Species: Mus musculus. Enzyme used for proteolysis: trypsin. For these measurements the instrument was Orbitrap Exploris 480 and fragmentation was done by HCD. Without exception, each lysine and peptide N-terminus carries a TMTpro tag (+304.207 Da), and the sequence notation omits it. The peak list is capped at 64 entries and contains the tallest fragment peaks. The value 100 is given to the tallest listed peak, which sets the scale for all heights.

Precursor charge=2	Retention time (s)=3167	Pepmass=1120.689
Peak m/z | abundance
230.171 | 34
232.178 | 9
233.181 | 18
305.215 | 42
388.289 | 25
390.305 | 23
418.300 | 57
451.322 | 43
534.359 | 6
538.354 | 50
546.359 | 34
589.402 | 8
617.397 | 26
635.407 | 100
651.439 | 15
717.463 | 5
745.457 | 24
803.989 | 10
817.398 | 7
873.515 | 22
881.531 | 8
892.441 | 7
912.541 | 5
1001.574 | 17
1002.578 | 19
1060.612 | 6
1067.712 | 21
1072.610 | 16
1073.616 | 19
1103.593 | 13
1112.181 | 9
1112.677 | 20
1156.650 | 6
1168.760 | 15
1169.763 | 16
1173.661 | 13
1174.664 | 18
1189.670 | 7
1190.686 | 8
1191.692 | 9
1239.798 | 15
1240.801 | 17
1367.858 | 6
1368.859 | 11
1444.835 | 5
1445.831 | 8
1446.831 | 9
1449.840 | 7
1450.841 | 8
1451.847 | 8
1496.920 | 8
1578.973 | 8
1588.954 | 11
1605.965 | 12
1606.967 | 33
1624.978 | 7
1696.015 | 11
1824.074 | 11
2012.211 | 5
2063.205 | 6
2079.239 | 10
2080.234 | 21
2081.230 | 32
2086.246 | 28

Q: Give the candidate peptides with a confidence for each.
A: IQAQQQATKPSK
Est. probability: 99%

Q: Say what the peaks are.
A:
  305.215 tag ion
  390.305 a(1)
  418.300 b(1)
  451.322 y(1)
  534.359 internal TK
  538.354 y(2)
  546.359 b(2)
  589.402 a(3)
  617.397 b(3)
  635.407 y(3)
  717.463 a(4)
  745.457 b(4)
  873.515 b(5)
  1001.574 b(6)
  1002.578 b(6) M+1
  1067.712 y(4)
  1072.610 b(7)
  1073.616 b(7) M+1
  1112.181 precursor-NH3++
  1112.677 precursor-NH3++ M+1
  1168.760 y(5)
  1169.763 y(5) M+1
  1173.661 b(8)
  1174.664 b(8) M+1
  1239.798 y(6)
  1240.801 y(6) M+1
  1367.858 y(7)
  1605.965 b(9)

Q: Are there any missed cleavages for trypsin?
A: No missed cleavages.